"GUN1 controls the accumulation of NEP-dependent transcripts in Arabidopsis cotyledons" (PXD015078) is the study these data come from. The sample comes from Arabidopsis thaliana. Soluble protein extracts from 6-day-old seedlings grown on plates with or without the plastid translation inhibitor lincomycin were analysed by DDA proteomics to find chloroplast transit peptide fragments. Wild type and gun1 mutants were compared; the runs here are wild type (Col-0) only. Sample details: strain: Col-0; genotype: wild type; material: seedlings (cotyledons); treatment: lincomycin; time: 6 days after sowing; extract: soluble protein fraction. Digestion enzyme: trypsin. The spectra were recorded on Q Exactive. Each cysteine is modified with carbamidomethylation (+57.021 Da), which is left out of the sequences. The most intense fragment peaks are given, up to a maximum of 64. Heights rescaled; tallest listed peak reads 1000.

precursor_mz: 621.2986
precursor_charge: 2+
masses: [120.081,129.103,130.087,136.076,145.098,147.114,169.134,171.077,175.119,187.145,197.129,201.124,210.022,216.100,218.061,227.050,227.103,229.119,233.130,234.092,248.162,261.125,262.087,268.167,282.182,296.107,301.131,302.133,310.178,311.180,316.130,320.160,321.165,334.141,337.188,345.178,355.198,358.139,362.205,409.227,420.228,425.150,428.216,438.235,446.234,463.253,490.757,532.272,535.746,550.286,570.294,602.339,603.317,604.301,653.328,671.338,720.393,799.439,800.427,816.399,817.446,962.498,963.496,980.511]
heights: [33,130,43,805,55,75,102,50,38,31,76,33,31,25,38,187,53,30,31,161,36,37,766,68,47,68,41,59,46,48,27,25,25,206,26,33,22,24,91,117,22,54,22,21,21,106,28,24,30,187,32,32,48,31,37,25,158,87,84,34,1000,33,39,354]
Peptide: TCYPVASTNTK
Probability: 0.99
Also possible: none
Modified residues: only the fixed ones
Elemental formula: C52H84N14O19S
Theoretical neutral mass: 1240.5758 Da
Precursor error: +5.5 ppm
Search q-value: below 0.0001
Measured neutral mass: 1240.583 Da
Fragment annotation: 147.114 is y1 | 248.162 is y2 | 362.205 is y3 | 463.253 is y4 | 550.286 is y5 | 720.393 is y7 | 817.446 is y8 | 409.227 is y8++ | 980.511 is y9 | 490.757 is y9++ | 262.087 is b2 | 425.150 is b3 | 129.103 is y1-H2O | 130.087 is y1-NH3 | 345.178 is y3-NH3 | 532.272 is y5-H2O | 603.317 is y6-H2O | 604.301 is y6-NH3 | 799.439 is y8-H2O | 800.427 is y8-NH3 | 962.498 is y9-H2O | 234.092 is a2 | 169.134 is int(PV-CO) | 197.129 is int(PV) | 216.100 is int(TN) | 233.130 is int(YP-CO) | 261.125 is int(YP) | 268.167 is int(PVA) | 355.198 is int(PVAS) | 570.294 is int(PVASTN) | 136.076 is imm. Y | 963.496 is y9-H2O M+1